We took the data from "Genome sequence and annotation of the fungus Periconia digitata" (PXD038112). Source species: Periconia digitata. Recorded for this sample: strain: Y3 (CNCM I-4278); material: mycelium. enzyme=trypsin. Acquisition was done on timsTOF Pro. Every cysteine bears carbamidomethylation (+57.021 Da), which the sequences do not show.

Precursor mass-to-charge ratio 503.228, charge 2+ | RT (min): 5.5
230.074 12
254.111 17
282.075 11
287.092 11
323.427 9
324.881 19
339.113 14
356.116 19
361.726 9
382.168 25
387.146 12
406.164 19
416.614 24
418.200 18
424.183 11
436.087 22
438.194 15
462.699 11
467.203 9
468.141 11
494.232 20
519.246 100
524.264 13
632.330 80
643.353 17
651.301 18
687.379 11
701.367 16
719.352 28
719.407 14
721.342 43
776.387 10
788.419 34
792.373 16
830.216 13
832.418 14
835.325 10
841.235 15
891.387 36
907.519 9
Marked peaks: 230.074 b3 | 287.092 b4 | 356.116 b5-H2O | 418.200 y4 | 519.246 y5 | 632.330 y6 | 776.387 y8
Candidate peptides:
1. GGDGSLTGADR, 90%
Elemental formula: C38H64N14O18
Calculated mass: 1004.4523 Da
Bonds covered: 5 of 10
Protein match: ATP-dependent 6-phosphofructokinase (PDIGIT_LOCUS13410, A0A9W4XTN0)
Residues: 116-126
Protein's organism: Periconia digitata
Termini: one end was not made by the enzyme